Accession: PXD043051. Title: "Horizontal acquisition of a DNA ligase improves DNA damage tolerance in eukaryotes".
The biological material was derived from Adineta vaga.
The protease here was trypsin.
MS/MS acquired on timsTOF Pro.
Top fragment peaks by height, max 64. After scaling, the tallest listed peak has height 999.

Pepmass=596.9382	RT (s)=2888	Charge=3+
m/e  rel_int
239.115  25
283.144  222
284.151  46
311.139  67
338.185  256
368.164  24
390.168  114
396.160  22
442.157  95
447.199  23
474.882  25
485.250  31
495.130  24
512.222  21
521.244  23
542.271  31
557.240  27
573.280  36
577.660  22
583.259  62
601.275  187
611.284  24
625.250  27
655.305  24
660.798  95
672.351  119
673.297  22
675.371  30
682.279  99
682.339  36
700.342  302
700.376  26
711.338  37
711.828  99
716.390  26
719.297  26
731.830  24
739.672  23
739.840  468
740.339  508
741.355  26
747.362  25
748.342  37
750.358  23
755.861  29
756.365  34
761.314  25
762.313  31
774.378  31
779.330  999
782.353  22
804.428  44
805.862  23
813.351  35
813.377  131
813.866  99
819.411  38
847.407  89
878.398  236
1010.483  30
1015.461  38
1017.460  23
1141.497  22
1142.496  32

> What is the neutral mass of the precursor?
1787.793 Da, obtained as 3 × (m/z − 1.00728).

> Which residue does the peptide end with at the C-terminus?
Arginine [R].

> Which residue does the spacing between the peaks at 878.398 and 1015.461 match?
Gap: 137.063 | Match: histidine (H) | Residue mass: 137.059

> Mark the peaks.
338.185  y2 +YR
625.250  y5 +GDD
682.279  y6 +G
779.330  y7 +P
390.168  y7^2+
878.398  y8 +V
1015.461  y9 +H
660.798  y12^2+ +GFT
711.338  y13^2+ +T
739.840  y14^2+ +G
813.377  y15^2+ +F
311.139  b2 +YF
368.164  b3 +G
673.297  b6 +TGF
1010.483  b9 +THV
611.284  b12^2+ +PGG
761.314  y7-18
762.313  y7-17
447.199  b8-18^2+
283.144  a2
239.115  internal TH
442.157  internal PGGDD
485.250  internal FTHV
740.339  y14^2+ isotope

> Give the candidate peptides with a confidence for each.
1. YFGTGFTHVPGGDDYR | 0.99

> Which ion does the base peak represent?
Peak at m/z 779.330, assigned y7: the last 7 residues (PGGDDYR), charge 1+.

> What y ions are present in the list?
y2, y5, y6, y7, y8, y9, y12, y13, y14 and y15.

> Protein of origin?
Uncharacterized protein (XAT740_LOCUS12511, A0A814FLR7, Adineta ricciae), residues 453 to 468; the same sequence is also encoded elsewhere (other genes: 5).

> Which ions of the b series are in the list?
b2, b3, b6, b9 and b12.